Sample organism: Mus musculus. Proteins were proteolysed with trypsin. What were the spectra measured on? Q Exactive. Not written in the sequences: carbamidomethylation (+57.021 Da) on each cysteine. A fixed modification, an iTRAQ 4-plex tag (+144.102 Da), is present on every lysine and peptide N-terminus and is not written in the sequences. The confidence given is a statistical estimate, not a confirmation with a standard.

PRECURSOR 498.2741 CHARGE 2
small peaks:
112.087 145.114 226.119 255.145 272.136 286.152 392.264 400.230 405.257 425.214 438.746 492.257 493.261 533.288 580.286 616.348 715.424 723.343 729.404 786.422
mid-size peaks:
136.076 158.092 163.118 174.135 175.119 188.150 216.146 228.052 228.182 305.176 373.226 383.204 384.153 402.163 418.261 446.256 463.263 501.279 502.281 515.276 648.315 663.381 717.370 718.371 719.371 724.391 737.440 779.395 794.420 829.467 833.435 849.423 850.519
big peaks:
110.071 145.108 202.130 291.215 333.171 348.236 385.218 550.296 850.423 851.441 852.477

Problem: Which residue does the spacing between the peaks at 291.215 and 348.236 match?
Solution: The two peaks differ by 57.021; this matches glycine (G), residue mass 57.021.

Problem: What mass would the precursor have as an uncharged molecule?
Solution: The m/z less the proton mass (1.00728), all multiplied by 2, is 994.534 Da.

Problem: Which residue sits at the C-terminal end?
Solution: It is lysine (K).

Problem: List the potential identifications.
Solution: GMLSDGK
Probability correct: 99%

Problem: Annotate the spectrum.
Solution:
291.22	y1
348.24	y2
463.26	y3
550.30	y4
663.38	y5
794.42	y6
202.13	b1
333.17	b2
446.26	b3
533.29	b4
648.32	b5
515.28	b4-H2O
174.14	a1
305.18	a2
418.26	a3
145.11	cleaved tag

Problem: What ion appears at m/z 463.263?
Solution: The identity of the m/z 463.263 peak is y3: the last 3 residues (DGK), charge 1+.

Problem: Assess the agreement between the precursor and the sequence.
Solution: That is an error of -2.5 ppm, since the calculated m/z is 498.2753.

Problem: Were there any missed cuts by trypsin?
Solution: None present.